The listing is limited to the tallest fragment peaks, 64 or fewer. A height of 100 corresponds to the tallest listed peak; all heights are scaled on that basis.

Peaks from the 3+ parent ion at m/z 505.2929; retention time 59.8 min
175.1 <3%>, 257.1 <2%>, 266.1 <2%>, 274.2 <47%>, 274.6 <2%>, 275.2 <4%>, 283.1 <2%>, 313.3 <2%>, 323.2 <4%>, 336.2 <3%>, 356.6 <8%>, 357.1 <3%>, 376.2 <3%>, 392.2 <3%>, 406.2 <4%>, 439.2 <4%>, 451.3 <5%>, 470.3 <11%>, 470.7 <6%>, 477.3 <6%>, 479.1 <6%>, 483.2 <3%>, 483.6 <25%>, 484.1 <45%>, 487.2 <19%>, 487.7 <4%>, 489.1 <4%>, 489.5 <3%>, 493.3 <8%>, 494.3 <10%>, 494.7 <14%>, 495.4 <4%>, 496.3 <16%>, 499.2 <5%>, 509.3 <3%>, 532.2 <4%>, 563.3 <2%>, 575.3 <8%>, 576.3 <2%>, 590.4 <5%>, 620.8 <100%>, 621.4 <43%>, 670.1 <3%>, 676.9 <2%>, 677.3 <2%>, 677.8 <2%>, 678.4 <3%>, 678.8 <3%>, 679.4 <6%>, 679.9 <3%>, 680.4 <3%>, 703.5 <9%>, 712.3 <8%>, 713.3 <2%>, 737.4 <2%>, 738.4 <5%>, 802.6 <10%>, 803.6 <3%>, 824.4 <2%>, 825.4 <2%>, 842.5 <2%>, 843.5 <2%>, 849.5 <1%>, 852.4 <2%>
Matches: {"[+304.2071]-TALLVHADDVR": "firm"}
PTMs: a TMTpro tag on the N-terminus; Elemental formula: C60[13C]7H113N17[15N]2O20; Explained intensity: 44%; Bonds covered: 7 of 10; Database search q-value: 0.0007; Source protein: Phosphatidylinositol 3-and 4-kinase (KY5_1497c, A0A291Q4U3); Location: 146-156; Observed mass: 1512.857 Da
Peak assignments: 175.1: y1, 274.2: y2, 575.3: y5, 712.3: y6, 477.3: b2, 590.4: b3, 703.5: b4, 802.6: b5, 470.3: b6++, 620.8: b9++, 257.1: y2-NH3, 487.2: y4-NH3, 576.3: y5 iso1, 713.3: y6 iso1, 803.6: b5 iso1

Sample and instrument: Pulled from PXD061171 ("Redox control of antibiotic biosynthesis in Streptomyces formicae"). The sample analysed here came from Streptomyces formicae. Sample conditions: material: whole-cell biomass; medium: SFM agar; time: 5 days growth. Proteolytic enzyme: trypsin. The instrument was Orbitrap Eclipse, and the fragmentation method was CID. The fragment scans are low resolution (about ±0.5 m/z).